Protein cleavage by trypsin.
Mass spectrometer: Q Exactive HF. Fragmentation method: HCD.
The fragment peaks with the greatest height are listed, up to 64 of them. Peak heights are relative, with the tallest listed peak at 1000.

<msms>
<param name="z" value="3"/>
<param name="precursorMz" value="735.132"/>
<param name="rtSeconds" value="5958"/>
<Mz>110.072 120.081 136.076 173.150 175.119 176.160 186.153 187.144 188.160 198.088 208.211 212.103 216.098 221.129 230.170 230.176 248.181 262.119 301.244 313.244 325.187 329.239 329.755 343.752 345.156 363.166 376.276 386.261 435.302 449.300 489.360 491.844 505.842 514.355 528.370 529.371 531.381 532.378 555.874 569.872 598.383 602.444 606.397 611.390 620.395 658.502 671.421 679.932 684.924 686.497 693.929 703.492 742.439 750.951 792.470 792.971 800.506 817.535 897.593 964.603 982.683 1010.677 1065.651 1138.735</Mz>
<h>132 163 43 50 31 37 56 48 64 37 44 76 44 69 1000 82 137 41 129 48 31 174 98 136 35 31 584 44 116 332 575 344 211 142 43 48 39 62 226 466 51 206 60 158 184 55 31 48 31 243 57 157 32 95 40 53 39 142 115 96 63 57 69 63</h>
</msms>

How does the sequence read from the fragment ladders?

The neutral mass calculated from the precursor m/z 735.132 and charge 3+ is 2202.374 Da.

y ions read from the C-terminal end; the starting point is water plus a proton (19.018):
y1 376.276: +357.258 = K(+229.16)
y2 489.360: +113.084 = L/I
y3 602.444: +113.084 = L/I
y4 703.492: +101.048 = T
y5 817.535: +114.043 = N
y6 964.603: +147.068 = F
y7 1065.651: +101.048 = T
Going from the last y ion to the whole peptide (MH+): 1137.73 = an unresolved gap

With a proton (1.007) as the starting point, the b ladder from the N-terminus reads:
b1 329.239: +328.232 = V with the terminal +229.16
b2 686.497: +357.258 = K(+229.16)
b4 897.593: +211.096 = a mass that would fit N + P
b5 1010.677: +113.084 = L/I
b6 1138.735: +128.058 = Q

The steps fix (+229.16)-VK(+229.16)[211.096 Da]LQTFNTLLK(+229.16), where a mass stands for residues that they leave open. Mass does not tell L from I, so L stands for either.

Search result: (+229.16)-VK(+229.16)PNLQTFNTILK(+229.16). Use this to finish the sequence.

PN weighs 211.096, for the gap of 211.096.
Its calculated mass is 2202.371 Da, and the precursor gives 2202.374.

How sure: high, 99%
Peaks accounted for: imm(F) at 120.081 | internal NT-H2O at 198.088 | internal PN at 212.103 | internal NT at 216.098 | tag ion at 230.170 | internal FN at 262.119 | a1 at 301.244 | internal PNL at 325.187 | b1 at 329.239 | b2++ at 343.752 | internal TFN-H2O at 345.156 | internal TFN at 363.166 | y1 at 376.276 | b4++ at 449.300 | y2 at 489.360 | b5++ at 505.842 | b6++ at 569.872 | y3 at 602.444 | b7-H2O++ at 611.390 | b7++ at 620.395 | a2 at 658.502 | b8-H2O++ at 684.924 | b2 at 686.497 | b8++ at 693.929 | y4 at 703.492 | b9-NH3++ at 742.439 | b9++ at 750.951 | b10-H2O++ at 792.470 | b10-H2O++ M+1 at 792.971 | y5-NH3 at 800.506 | y5 at 817.535 | b4 at 897.593 | y6 at 964.603 | a5 at 982.683 | b5 at 1010.677 | y7 at 1065.651 | b6 at 1138.735